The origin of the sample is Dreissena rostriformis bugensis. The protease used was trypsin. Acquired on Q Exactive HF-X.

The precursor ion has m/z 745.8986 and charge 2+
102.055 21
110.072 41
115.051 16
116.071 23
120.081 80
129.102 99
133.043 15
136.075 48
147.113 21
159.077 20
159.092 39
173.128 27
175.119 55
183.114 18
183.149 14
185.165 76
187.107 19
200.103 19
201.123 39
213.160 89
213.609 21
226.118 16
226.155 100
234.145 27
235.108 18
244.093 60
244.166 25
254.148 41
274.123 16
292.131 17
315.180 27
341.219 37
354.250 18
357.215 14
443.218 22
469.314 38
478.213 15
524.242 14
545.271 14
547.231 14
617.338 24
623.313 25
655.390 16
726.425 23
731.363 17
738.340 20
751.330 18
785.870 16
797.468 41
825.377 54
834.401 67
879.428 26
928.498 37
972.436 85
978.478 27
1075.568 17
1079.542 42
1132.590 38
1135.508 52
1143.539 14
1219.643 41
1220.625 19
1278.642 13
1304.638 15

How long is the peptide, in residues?
13 residues long.

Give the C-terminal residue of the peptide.
Lysine (K)

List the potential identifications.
{"VLAQTVFDHFVSK": 0.90}

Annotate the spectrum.
110.07: immonium H, 120.08: immonium F, 129.10: y_1-H2O, 147.11: y_1, 185.17: a_2, 213.16: b_2, 234.15: y_2, 547.23: FDHF internal, 617.34: y_5, 879.43: y_7, 1079.54: y_9, 1278.64: y_11

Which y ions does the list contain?
y1, y2, y5, y7, y9 and y11.

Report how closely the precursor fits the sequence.
A theoretical m/z of 745.9037 puts the error at -6.9 ppm.